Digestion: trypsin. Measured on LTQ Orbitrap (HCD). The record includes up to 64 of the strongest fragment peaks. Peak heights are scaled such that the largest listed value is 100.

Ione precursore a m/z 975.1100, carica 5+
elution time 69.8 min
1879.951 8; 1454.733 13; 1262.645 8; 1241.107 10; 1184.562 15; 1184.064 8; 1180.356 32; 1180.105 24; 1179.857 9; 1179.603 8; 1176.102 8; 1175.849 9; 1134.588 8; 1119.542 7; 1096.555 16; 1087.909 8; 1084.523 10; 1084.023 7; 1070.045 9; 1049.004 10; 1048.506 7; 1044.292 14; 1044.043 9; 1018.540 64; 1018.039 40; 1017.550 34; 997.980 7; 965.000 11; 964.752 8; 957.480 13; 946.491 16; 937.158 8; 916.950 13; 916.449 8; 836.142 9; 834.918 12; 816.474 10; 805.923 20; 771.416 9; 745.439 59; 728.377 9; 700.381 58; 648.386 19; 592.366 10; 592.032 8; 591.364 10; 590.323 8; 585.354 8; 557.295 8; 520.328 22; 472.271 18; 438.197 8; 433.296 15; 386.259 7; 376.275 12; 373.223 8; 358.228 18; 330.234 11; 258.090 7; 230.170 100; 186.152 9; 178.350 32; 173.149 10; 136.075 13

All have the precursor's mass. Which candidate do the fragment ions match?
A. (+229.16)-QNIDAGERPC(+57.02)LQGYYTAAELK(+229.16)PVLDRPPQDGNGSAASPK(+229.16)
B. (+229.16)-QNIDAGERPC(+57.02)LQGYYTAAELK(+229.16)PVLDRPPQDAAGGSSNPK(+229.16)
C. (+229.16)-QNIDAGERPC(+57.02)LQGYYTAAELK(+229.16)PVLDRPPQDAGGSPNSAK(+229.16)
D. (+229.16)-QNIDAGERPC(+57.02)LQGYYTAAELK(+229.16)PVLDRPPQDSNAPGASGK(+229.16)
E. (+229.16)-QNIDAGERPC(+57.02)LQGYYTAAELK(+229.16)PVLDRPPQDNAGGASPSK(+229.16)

The peptide is (+229.16)-QNIDAGERPC(+57.02)LQGYYTAAELK(+229.16)PVLDRPPQDSNAPGASGK(+229.16) (D). In terms of matched b and y ions, the counts are 22 for A, 22 for B, 25 for C, 28 for D and 22 for E.

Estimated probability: 0.99
Explained peaks: 230.170 is whole tag; 1018.540 is y18++ isotope; 745.439 is y6; 700.381 is b4; 1018.039 is y18++; 1017.550 is y9; 520.328 is y3; 805.923 is y14++; 648.386 is y5; 358.228 is b1; 472.271 is b2; 946.491 is b21+++; 1096.555 is b8-NH3; 1184.562 is b19++ isotope; 433.296 is y2; 136.075 is immonium Y; 916.950 is b14++ isotope; 957.480 is b7; 1454.733 is y13; 834.918 is b13++; 376.275 is y1; 330.234 is a1; 1084.523 is b17++ isotope; 1049.004 is b16++ isotope; 591.364 is y4; 816.474 is y7; 771.416 is b5; 1184.064 is b19++; 916.449 is b14++; 1087.909 is b25+++; 373.223 is y6++; 585.354 is b3; 557.295 is b8++; 438.197 is int(PPQD); 997.980 is b15++; 1119.542 is b18++; 258.090 is int(PC(+57.02)); 1048.506 is b16++; 1084.023 is b17++